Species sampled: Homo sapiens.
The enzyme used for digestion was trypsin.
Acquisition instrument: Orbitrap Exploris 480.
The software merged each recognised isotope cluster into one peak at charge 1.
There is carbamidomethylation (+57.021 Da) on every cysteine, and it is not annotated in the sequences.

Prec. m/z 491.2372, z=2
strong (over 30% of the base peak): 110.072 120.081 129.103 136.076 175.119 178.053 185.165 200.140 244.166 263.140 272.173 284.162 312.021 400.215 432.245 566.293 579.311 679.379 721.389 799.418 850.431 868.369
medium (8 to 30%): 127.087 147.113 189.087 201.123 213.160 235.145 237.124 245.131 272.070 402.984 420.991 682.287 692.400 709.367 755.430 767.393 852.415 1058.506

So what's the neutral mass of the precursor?
Result 980.460 Da; calc: (m/z − 1.00728) × 2.

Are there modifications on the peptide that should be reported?
No, none to report.

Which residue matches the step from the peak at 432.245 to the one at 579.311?
Peak-to-peak difference 147.066; matches phenylalanine (F), residue mass 147.068.

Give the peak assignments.
y1 +K = 147.11 | y4 +GEV = 432.25 | y5 +F = 579.31 | y6 +I = 692.40 | y7 +C = 852.42 | y1-H2O = 129.10 | b2-H2O = 272.07 | F immonium = 120.08

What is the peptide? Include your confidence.
ECIFGEVK
Conf.: 99%

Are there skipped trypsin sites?
It has none.

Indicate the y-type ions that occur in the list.
y1, y4, y5, y6 and y7.

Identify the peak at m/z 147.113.
m/z: 147.113 | Ion: y1 | Description: the last residue (K), charge 1+